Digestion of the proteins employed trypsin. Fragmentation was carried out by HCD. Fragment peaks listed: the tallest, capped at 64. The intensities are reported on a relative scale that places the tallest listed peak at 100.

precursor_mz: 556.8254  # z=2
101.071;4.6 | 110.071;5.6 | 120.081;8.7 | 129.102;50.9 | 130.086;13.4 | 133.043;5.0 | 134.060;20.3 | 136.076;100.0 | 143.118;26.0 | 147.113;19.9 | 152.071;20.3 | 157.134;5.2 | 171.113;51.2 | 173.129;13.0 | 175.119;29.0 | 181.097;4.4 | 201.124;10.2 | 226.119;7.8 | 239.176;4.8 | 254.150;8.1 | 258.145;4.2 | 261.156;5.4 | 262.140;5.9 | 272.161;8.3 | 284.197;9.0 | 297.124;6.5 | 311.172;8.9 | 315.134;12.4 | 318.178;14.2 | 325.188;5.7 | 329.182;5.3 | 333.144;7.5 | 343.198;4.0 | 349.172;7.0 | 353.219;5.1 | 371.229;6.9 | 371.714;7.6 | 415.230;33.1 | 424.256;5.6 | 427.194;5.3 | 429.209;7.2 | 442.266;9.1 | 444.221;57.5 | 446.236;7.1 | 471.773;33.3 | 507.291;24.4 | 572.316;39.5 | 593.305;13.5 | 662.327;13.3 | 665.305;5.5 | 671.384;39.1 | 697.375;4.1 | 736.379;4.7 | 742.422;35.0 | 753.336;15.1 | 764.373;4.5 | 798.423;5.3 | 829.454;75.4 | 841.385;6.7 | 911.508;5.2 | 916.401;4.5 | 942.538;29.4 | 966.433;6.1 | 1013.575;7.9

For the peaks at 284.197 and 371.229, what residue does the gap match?
Here the gap is 87.032, a match for serine (S) with its residue mass of 87.032.

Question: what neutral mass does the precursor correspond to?
1111.636 Da [(m/z − 1.00728) × 2].

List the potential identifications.
VALSAVKPGDR (prob. 99%)

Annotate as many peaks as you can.
175.119 y1 | 444.221 y4 | 572.316 y5 | 671.384 y6 | 742.422 y7 | 371.714 y7++ | 829.454 y8 | 415.230 y8++ | 942.538 y9 | 471.773 y9++ | 1013.575 y10 | 507.291 y10++ | 171.113 b2 | 284.197 b3 | 371.229 b4 | 442.266 b5 | 427.194 y4-NH3 | 353.219 b4-H2O | 424.256 b5-H2O | 143.118 a2 | 173.129 internal-LS-CO | 201.124 internal-LS | 254.150 internal-ALS-H2O | 258.145 internal-SAV | 272.161 internal-ALS | 343.198 internal-ALSA

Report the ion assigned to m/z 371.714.
The signal at m/z 371.714 is annotated y7++: the last 7 residues (AVKPGDR), charge 2+.

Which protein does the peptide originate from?
Indian hedgehog protein (Ihh, P97812), residues 218 to 228.

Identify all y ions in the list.
y1, y4, y5, y6, y7, y8, y9 and y10.

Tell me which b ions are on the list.
b2, b3, b4 and b5.